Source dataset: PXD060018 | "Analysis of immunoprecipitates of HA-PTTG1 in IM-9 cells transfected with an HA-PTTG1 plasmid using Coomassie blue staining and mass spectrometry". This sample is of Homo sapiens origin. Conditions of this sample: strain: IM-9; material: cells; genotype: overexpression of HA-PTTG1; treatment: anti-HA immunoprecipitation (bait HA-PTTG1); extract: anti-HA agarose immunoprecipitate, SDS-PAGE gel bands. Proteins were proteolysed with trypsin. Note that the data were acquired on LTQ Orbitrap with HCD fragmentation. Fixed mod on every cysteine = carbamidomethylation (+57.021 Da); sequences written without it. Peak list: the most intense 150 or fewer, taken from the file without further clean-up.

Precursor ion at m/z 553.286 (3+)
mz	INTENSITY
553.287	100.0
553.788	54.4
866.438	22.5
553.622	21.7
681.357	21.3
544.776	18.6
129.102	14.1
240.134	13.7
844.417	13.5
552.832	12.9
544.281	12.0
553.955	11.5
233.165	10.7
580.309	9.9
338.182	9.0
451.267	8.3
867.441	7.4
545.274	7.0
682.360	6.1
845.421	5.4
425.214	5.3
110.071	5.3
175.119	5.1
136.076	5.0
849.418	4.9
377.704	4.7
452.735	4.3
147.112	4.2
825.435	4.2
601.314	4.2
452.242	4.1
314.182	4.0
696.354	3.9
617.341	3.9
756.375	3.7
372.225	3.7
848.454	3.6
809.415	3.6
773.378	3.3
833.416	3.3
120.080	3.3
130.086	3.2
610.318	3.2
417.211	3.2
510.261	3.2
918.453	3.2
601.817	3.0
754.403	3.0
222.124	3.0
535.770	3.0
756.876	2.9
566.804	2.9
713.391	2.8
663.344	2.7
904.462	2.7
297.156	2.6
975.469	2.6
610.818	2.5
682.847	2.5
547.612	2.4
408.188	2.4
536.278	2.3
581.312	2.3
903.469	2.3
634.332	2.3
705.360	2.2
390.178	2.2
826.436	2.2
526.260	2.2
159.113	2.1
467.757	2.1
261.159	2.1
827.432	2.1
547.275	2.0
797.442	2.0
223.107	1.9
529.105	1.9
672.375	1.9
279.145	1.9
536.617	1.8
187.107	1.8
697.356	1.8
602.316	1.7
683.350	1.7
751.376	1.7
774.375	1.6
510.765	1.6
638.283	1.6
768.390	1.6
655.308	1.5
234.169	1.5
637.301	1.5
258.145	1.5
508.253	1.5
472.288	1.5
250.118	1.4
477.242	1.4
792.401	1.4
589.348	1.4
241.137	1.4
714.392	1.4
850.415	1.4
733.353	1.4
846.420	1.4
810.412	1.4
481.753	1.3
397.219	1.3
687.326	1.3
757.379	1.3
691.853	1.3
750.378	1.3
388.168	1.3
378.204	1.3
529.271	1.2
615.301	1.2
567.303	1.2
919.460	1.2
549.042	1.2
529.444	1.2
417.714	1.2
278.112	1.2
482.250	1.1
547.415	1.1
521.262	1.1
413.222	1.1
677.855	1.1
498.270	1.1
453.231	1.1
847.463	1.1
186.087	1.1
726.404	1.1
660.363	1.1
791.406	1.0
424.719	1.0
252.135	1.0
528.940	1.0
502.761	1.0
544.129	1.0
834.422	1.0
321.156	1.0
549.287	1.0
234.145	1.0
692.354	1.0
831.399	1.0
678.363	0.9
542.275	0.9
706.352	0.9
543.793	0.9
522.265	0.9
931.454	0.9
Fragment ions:
immonium H: 110.071
y1-H2O: 129.102
y1-NH3: 130.086
immonium Y: 136.076
y1: 147.112
y2-H2O: 258.145
int. SLH: 338.182
b6 2+: 377.704
b6 2+ iso1: 378.204
b7 2+: 413.222
y7 2+: 417.211
y7 2+ iso1: 417.714
y8 2+: 452.735
b8 2+: 481.753
b9 2+: 510.261
b9 2+ iso1: 510.765
y9 2+: 521.262
y4: 526.260
precursor-H2O 3+: 547.275
precursor-NH3 3+: 547.612
precursor 3+: 553.287
precursor 3+ iso1: 553.622
precursor 3+ iso2: 553.955
b10 2+: 566.804
b10 2+ iso1: 567.303
a5: 589.348
b11-H2O 2+: 601.314
b11-H2O 2+ iso1: 601.817
b11-H2O 2+ iso2: 602.316
b11 2+: 610.318
b11 2+ iso1: 610.818
b5: 617.341
b12-H2O 2+: 682.847
b12-H2O 2+ iso1: 683.350
b12 2+: 691.853
b12 2+ iso1: 692.354
y6: 696.354
y6 iso1: 697.356
a6: 726.404
y13 2+: 751.376
b6: 754.403
b13 2+: 756.375
b13 2+ iso1: 756.876
b13 2+ iso2: 757.379
a7: 797.442
b7: 825.435
b7 iso1: 826.436
b7 iso2: 827.432
y7: 833.416
y7 iso1: 834.422
y8: 904.462
Likeliest peptide: RPYSLHAHGLSYEK, confident
PTMs: none
Theoretical neutral mass: 1656.8372 Da
Share of listed intensity explained: 42%
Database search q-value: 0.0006
From protein: Coagulation factor V (F5, P12259)
Protein positions: 1666-1679
Organism: Homo sapiens
Precursor neutral mass: 1656.836 Da